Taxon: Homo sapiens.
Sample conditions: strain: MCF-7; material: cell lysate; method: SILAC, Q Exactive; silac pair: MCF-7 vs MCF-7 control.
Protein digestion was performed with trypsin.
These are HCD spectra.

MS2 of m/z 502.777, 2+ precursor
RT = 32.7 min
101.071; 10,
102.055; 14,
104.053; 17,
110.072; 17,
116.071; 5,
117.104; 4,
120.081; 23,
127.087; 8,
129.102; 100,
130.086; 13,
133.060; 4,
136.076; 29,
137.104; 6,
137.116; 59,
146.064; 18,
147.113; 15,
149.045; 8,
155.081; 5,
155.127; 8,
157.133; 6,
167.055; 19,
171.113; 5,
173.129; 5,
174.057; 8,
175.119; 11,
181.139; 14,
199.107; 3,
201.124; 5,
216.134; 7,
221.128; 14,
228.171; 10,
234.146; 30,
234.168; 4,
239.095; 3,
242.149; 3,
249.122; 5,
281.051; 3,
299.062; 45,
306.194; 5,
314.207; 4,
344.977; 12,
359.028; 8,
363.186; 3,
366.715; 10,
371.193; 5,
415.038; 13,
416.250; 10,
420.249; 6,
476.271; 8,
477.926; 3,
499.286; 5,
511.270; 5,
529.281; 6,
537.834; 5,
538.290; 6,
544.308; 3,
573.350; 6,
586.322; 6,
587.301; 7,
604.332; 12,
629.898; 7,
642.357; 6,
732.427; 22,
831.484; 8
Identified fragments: 101.071 (Q immonium), 102.055 (E immonium), 104.053 (M immonium), 129.102 (y1-H2O), 130.086 (y1-NH3), 146.064 (a1), 147.113 (y1), 174.057 (b1), 216.134 (y2-H2O), 234.146 (y2), 363.186 (y3), 366.715 (y6 2+), 371.193 (int QIE), 416.250 (y7 2+), 476.271 (y4), 499.286 (int KQIE), 511.270 (b4-H2O), 529.281 (b4), 586.322 (y5-H2O), 587.301 (y5-NH3), 604.332 (y5), 642.357 (b5), 732.427 (y6), 831.484 (y7)
Peptide call: [+42.0106]-MVKQIESK
P(correct): 99%
Modified residues: acetylation on the N-terminus
Chemical formula: C43H77N11O14S
Calculated monoisotopic mass: 1003.5372 Da
Share of listed intensity explained: 46%
Cleavages seen: 7 of 7
Protein: Thioredoxin (TXN, P10599)
Species: Homo sapiens
Neutral mass: 1003.539 Da